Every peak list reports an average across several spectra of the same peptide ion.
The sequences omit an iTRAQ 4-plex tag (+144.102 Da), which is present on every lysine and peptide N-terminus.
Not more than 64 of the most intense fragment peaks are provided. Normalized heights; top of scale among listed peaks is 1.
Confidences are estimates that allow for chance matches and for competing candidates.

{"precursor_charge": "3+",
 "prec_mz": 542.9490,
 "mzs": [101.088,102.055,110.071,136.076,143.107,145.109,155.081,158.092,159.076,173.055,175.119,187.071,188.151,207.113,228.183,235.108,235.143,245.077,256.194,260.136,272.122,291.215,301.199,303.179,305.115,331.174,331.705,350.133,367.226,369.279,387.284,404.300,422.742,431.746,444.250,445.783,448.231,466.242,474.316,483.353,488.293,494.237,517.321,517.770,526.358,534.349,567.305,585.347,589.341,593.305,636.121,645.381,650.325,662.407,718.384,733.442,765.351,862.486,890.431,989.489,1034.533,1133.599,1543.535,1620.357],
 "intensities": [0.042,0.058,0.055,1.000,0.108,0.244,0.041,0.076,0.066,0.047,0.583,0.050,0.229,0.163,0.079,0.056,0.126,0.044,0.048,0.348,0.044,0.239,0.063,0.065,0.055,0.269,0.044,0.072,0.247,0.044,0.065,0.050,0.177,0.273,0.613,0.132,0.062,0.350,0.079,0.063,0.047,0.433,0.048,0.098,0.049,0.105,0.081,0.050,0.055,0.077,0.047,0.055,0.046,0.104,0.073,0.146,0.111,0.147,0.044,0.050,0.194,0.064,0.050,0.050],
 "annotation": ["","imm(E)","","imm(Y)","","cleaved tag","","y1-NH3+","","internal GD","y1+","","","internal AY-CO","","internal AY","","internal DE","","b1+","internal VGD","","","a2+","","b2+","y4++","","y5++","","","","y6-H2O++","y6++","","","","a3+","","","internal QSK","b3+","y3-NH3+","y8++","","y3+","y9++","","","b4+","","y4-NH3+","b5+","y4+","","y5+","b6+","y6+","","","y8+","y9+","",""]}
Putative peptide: DAYVGDEAQSKR 99%
Modifications: only the fixed ones | Calculated monoisotopic mass: 1625.8253 Da | Residues whose order the peaks leave open: S10-K11

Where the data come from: The biological material was derived from Arabidopsis thaliana. Fragmentation type: HCD.